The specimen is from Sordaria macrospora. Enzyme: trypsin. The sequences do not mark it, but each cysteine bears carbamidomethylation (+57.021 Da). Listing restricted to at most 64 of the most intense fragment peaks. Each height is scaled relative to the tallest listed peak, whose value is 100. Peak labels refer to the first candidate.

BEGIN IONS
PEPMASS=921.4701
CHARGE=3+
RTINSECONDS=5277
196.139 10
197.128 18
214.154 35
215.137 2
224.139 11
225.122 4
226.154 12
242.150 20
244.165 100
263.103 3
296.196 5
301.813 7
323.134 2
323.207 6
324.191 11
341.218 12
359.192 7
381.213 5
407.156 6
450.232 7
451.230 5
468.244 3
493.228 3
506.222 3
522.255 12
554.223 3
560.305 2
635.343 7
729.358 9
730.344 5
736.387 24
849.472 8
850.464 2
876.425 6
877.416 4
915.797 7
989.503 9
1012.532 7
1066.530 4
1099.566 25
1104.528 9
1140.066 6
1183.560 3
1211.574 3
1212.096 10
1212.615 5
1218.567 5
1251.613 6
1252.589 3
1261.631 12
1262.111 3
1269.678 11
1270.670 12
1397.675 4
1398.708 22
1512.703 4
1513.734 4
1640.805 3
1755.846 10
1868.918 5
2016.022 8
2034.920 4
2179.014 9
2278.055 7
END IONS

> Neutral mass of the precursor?
Neutral mass: 2761.388 Da; formula: (m/z − 1.00728) × 3.

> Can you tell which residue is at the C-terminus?
Lysine, i.e. K.

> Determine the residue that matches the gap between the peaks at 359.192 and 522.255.
The gap comes to 163.063. The residue that fits is tyrosine (Y), residue mass 163.063.

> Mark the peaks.
244.165 (y2 +PK), 359.192 (y3 +D), 522.255 (y4 +Y), 635.343 (y5 +I), 736.387 (y6 +T), 849.472 (y7 +I), 1012.532 (y8 +Y), 1099.566 (y9 +S), 1269.678 (y11 +GL), 1398.708 (y12 +E), 2016.022 (y17), 242.150 (b2 +QL), 341.218 (b3 +V), 226.154 (y2-H2O), 224.139 (b2-H2O), 225.122 (b2-NH3), 323.207 (b3-H2O), 324.191 (b3-NH3), 381.213 (b4-NH3), 468.244 (b5-NH3), 729.358 (b7-H2O), 730.344 (b7-NH3), 876.425 (b8-H2O), 877.416 (b8-NH3), 989.503 (b9-H2O), 1104.528 (b10-H2O), 1218.567 (b11-H2O), 1251.613 (b22-NH3++), 214.154 (a2), 915.797 (parent-NH3+++), 197.128 (internal-IT-H2O), 215.137 (internal-IT), 263.103 (internal-FD), 407.156 (internal-GSFD), 493.228 (internal-TIYD), 1270.670 (y11 13C)

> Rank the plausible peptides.
QLVGSFDFIDNKEGLSYITIYDPK
Est. probability: 99%

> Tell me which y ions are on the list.
y2, y3, y4, y5, y6, y7, y8, y9, y11, y12 and y17.

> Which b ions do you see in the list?
b2 and b3.

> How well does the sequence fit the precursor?
Compared with the calculated m/z (921.4690), the error amounts to +1.2 ppm.